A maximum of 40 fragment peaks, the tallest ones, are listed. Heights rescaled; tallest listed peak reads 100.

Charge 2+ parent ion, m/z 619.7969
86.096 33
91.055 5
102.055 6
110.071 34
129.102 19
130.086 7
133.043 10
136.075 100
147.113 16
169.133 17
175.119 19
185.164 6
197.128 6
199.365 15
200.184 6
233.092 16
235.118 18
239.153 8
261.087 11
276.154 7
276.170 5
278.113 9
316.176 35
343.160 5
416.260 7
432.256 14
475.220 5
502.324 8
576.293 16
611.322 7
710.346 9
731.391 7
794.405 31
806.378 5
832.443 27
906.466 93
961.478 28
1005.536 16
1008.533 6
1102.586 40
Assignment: YNETNDLLEK
Estimated confidence: high
Modifications: none | Elemental formula: C53H83N13O21 | Theoretical neutral mass: 1237.5826 Da | Mass error: -2.7 ppm | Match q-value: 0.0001 | Stretches of unproven order: Y1-N2, N5-D6
Assigned peaks:
mz,ion
136.075,Imm-Y
86.096,Imm-L/I
961.478,y8
832.443,y7
129.102,y1-H2O
147.113,y1
261.087,b2-NH3
278.113,b2
502.324,y4
130.086,y1-NH3
276.154,y2
731.391,y6
102.055,Imm-E
343.160,int. NDL
Likely interfering peptide: HPVPVYDISGR (2+, m/z 620.32): y1 175.119, b2 235.118, y4 432.256, y6 710.346, y8 906.466, y9 1005.536, y10 1102.586

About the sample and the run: This one is from Schistosoma mansoni. Enzyme used for proteolysis: trypsin. Source instrument: Q Exactive HF.